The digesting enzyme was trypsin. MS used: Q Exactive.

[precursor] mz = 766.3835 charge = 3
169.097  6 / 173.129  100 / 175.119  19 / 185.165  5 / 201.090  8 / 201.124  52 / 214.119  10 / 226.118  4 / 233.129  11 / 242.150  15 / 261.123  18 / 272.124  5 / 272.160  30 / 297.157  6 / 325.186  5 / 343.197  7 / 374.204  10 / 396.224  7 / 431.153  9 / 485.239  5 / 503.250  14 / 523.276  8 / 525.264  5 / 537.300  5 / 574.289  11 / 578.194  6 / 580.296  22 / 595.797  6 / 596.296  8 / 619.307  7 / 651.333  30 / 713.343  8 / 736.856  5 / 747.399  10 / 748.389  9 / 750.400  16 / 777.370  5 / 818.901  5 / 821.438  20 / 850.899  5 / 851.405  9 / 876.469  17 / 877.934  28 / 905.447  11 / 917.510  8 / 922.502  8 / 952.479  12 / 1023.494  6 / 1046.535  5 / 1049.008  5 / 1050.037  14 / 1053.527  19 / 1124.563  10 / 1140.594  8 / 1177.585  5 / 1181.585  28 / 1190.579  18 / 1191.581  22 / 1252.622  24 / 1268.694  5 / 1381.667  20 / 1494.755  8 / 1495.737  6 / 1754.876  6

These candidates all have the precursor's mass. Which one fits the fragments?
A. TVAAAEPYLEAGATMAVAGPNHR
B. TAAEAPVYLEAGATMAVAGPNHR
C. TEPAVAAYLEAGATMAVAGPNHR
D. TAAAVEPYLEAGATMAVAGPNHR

Candidate A.

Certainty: 0.99
Annotated peaks: 175.119 [y1], 523.276 [y4], 580.296 [y5], 651.333 [y6], 750.400 [y7], 821.438 [y8], 952.479 [y9], 1053.527 [y10], 1124.563 [y11], 1181.585 [y12], 1252.622 [y13], 1381.667 [y14], 1494.755 [y15], 1754.876 [y17], 877.934 [y17++], 1049.008 [y21++], 201.124 [b2], 272.160 [b3], 343.197 [b4], 325.186 [b4-H2O], 396.224 [b5-H2O], 525.264 [b6-H2O], 173.129 [a2], 214.119 [AAA internal], 226.118 [AGP internal], 233.129 [PY-CO internal], 242.150 [VAA internal], 261.123 [PY internal], 272.124 [AAE internal], 503.250 [EPYL internal], 574.289 [PYLEA internal]